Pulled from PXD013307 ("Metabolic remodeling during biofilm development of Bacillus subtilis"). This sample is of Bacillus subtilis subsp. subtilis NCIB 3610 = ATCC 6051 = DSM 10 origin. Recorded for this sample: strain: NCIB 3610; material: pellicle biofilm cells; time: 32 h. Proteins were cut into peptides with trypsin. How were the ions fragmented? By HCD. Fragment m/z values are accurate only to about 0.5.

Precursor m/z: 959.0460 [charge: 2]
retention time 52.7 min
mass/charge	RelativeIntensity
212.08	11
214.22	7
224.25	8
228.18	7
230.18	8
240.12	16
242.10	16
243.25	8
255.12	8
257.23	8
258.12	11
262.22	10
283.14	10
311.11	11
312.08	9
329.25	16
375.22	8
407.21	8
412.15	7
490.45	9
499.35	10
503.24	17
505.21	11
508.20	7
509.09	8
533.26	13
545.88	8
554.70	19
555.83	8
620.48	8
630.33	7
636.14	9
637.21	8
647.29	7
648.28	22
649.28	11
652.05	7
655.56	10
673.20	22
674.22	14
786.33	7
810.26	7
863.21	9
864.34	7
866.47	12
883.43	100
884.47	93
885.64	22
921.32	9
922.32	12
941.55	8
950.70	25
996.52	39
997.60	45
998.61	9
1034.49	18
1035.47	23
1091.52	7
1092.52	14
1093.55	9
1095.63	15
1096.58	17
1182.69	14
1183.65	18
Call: KLSGFDSSVLPIGIQLSR - 99%
Mods: none
Formula: C86H145N23O26
Precursor mass error: +2.3 ppm
Intensity explained: 40%
Bonds covered: 12 of 17
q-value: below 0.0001
Neutral mass: 1916.077 Da
Residues whose order the peaks leave open: K1-L2, G4-F5, P11-I12, G13-I14, S17-R18
Fragment ions: 214.22 = a2, 224.25 = b2-H2O, 242.10 = b2, 262.22 = y2, 311.11 = b3-H2O, 329.25 = b3, 375.22 = y3, 503.24 = y4, 505.21 = a5, 533.26 = b5, 630.33 = b6-H2O, 648.28 = b6, 649.28 = b6 13C, 673.20 = y6, 866.47 = y8-NH3, 883.43 = y8, 921.32 = b9, 996.52 = y9, 1034.49 = b10, 1095.63 = y10, 1182.69 = y11